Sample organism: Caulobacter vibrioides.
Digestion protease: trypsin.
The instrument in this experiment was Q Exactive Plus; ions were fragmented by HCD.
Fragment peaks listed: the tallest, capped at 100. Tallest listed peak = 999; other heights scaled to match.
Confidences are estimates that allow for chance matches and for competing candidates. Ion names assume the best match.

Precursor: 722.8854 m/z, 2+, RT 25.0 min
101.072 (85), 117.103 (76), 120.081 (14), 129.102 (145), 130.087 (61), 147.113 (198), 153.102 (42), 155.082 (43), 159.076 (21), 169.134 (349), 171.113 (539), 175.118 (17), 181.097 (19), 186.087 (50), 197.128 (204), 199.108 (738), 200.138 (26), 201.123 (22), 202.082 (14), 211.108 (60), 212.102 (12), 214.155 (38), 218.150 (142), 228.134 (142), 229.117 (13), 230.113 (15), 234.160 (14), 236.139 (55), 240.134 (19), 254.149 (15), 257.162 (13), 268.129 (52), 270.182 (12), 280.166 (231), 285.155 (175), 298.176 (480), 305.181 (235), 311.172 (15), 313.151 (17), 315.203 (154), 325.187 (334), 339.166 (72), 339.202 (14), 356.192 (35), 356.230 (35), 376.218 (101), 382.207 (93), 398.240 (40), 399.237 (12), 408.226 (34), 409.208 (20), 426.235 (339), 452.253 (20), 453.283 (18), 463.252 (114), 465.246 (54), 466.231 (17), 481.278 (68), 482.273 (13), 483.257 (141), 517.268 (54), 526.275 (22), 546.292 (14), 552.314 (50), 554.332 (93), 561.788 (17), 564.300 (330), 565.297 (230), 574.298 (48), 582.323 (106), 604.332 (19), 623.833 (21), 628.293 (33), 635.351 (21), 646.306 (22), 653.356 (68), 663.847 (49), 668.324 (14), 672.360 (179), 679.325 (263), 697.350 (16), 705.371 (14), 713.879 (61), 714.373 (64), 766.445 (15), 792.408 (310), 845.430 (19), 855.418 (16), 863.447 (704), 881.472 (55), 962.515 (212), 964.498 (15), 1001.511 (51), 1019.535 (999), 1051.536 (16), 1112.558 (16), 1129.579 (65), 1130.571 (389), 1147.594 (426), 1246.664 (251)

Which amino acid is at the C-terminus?
Lysine, symbol K.

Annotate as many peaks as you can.
147.113 -> y1 +K, 218.150 -> y2 +A, 305.181 -> y3 +S, 376.218 -> y4 +A, 463.252 -> y5 +S, 564.300 -> y6 +T, 679.325 -> y7 +D, 792.408 -> y8 +L, 863.447 -> y9 +A, 962.515 -> y10 +V, 1019.535 -> y11 +G, 1147.594 -> y12 +Q, 574.298 -> y12 2+, 1246.664 -> y13 +V, 623.833 -> y13 2+, 672.360 -> y14 2+ +P, 199.108 -> b2 +TP, 298.176 -> b3 +V, 426.235 -> b4 +Q, 483.257 -> b5 +G, 582.323 -> b6 +V, 653.356 -> b7 +A, 766.445 -> b8 +L, 881.472 -> b9 +D, 129.102 -> y1-H2O, 130.087 -> y1-NH3, 200.138 -> y2-H2O, 201.123 -> y2-NH3, 546.292 -> y6-H2O, 845.430 -> y9-H2O, 1129.579 -> y12-H2O, 1130.571 -> y12-NH3, 663.847 -> y14-NH3 2+, 181.097 -> b2-H2O, 280.166 -> b3-H2O, 408.226 -> b4-H2O, 409.208 -> b4-NH3, 465.246 -> b5-H2O, 466.231 -> b5-NH3, 565.297 -> b6-NH3, 635.351 -> b7-H2O, 1051.536 -> b11-H2O, 171.113 -> a2, 270.182 -> a3, 398.240 -> a4, 554.332 -> a6, 713.879 -> parent-H2O 2+, 714.373 -> parent-NH3 2+, 159.076 -> int. SA, 169.134 -> int. PV-CO, 186.087 -> int. QG, 197.128 -> int. PV, 212.102 -> int. ASA-H2O, 228.134 -> int. VQ, 229.117 -> int. LD, 230.113 -> int. ASA, 285.155 -> int. VQG, 325.187 -> int. PVQ, 356.192 -> int. QGVA, 382.207 -> int. PVQG, 481.278 -> int. PVQGV, 552.314 -> int. PVQGVA, 101.072 -> immonium Q

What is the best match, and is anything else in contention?
TPVQGVALDTSASAK
Assignment confidence: 0.99
Alternative assignments: none close

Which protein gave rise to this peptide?
Uroporphyrinogen decarboxylase (hemE, B8GW41), residues 263 to 277.